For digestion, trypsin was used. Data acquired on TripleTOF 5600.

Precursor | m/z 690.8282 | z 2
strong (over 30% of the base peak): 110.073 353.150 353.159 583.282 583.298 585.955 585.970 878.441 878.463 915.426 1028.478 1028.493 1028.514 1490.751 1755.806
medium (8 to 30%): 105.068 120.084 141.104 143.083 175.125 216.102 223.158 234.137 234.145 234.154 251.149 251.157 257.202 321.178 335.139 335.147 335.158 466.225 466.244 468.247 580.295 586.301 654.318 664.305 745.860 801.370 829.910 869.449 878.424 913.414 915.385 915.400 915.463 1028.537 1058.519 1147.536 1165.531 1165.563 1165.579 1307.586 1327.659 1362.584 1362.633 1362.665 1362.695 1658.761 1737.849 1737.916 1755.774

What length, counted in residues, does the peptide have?
Residues: 12.

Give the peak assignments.
234.15 is y2 +SK; 321.18 is y3 +S; 468.25 is y4 +F; 654.32 is y6 +GE; 801.37 is y7 +F; 915.43 is y8 +N; 1028.51 is y9 +L; 1165.56 is y10 +H; 583.28 is y10++; 216.10 is b2 +SQ; 353.16 is b3 +H; 466.24 is b4 +L; 580.30 is b5 +N; 913.41 is b8 +FGE; 1147.54 is b10 +FS; 335.15 is b3-H2O; 110.07 is Imm-H; 120.08 is Imm-F

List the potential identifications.
  SQHLNFGEFSSK (99%)

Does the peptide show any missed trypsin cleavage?
Zero missed sites.

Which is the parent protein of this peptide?
Phosphoserine aminotransferase (serC, A0A927BLK8), residues 95 to 106.